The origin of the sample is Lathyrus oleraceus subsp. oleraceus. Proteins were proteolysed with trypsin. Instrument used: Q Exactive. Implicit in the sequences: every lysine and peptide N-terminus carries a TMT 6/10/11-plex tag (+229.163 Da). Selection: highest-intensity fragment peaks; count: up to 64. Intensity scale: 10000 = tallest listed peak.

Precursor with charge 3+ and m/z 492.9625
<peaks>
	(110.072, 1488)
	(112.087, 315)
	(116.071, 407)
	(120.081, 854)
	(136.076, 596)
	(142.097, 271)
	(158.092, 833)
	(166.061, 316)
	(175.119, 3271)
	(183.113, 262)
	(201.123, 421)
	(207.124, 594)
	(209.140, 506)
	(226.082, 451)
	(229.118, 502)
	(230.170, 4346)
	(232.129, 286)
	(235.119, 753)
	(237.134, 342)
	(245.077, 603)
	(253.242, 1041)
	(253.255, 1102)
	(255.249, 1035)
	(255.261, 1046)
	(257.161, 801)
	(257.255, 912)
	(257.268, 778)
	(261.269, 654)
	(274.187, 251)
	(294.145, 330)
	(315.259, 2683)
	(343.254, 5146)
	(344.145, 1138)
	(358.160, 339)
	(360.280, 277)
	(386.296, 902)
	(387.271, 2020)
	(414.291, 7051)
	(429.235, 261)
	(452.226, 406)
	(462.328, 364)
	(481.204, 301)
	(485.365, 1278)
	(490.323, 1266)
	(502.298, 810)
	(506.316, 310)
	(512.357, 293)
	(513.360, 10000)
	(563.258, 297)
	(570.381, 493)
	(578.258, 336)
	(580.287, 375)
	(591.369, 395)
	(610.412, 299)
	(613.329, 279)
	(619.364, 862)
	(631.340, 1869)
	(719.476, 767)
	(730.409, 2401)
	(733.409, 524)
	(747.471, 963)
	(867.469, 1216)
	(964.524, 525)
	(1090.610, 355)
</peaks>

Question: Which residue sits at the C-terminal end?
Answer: R = arginine.

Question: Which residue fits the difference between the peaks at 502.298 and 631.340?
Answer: A difference of 129.042 is observed; it matches glutamate (E), residue mass 129.043.

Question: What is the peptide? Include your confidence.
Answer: LAVPHVEDIVR
Assignment confidence: 0.99

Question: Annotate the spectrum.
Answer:
* 175.119 = y1
* 274.187 = y2
* 387.271 = y3
* 502.298 = y4
* 631.340 = y5
* 730.409 = y6
* 867.469 = y7
* 964.524 = y8
* 343.254 = b1
* 414.291 = b2
* 513.360 = b3
* 610.412 = b4
* 747.471 = b5
* 1090.610 = b8
* 158.092 = y1-NH3
* 257.161 = y2-NH3
* 613.329 = y5-H2O
* 315.259 = a1
* 386.296 = a2
* 485.365 = a3
* 719.476 = a5
* 201.123 = int VE-CO
* 207.124 = int PH-CO
* 209.140 = int HV-CO
* 229.118 = int VE
* 235.119 = int PH
* 237.134 = int HV
* 245.077 = int ED
* 344.145 = int VED
* 358.160 = int EDI
* 481.204 = int HVED
* 578.258 = int PHVED
* 110.072 = imm H
* 112.087 = imm R-NH3
* 230.170 = whole tag

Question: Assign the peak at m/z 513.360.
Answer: m/z: 513.360 | Ion: b3 | Description: the first 3 residues (LAV), charge 1+

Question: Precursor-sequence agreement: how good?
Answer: The theoretical m/z is 492.9627, which gives an error of -0.4 ppm.

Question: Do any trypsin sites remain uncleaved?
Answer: No site was missed.

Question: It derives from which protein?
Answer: Pyruvate dehydrogenase E1 component subunit beta (KIW84_035897, A0A9D5B6B2, Pisum sativum), residues 334 to 344.